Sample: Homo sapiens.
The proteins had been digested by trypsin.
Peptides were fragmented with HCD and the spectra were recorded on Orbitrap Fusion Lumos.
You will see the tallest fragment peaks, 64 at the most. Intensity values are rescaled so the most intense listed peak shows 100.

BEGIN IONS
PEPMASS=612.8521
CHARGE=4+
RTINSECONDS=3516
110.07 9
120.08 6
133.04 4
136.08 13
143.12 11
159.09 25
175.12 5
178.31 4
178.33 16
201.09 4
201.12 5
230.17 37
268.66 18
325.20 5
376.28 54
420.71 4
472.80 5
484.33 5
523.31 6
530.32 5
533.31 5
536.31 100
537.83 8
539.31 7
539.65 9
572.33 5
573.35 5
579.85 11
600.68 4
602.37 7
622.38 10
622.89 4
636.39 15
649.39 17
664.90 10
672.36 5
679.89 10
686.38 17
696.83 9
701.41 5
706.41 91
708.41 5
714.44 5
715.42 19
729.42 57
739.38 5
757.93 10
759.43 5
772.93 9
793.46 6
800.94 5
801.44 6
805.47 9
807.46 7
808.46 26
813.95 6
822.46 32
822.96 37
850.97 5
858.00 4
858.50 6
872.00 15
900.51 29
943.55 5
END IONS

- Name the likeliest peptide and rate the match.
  {"VDDNK(+229.16)K(+229.16)LGEWVGLC(+57.02)K(+229.16)": "99%"}

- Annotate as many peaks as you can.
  {"133.04": "immonium C(cam)", "159.09": "immonium W", "230.17": "whole tag", "268.66": "y(2)²⁺", "325.20": "y(3)²⁺", "376.28": "y(1)", "536.31": "y(2)", "579.85": "b(6)²⁺", "600.68": "b(12)³⁺", "636.39": "b(7)²⁺", "649.39": "y(3)", "664.90": "b(8)²⁺", "706.41": "y(4)", "729.42": "b(9)²⁺", "801.44": "b(5)", "805.47": "y(5)", "813.95": "b(10)-NH3²⁺", "822.46": "b(10)²⁺", "822.96": "b(10)²⁺+i", "872.00": "b(11)²⁺", "900.51": "b(12)²⁺"}

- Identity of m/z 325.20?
  The peak at m/z 325.20 is y(3)²⁺: the last 3 residues (LCK), charge 2+.

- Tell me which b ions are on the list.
  b5, b6, b7, b8, b9, b10, b11 and b12.

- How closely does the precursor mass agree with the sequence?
  Theory gives m/z 612.8527; the error is then -0.9 ppm.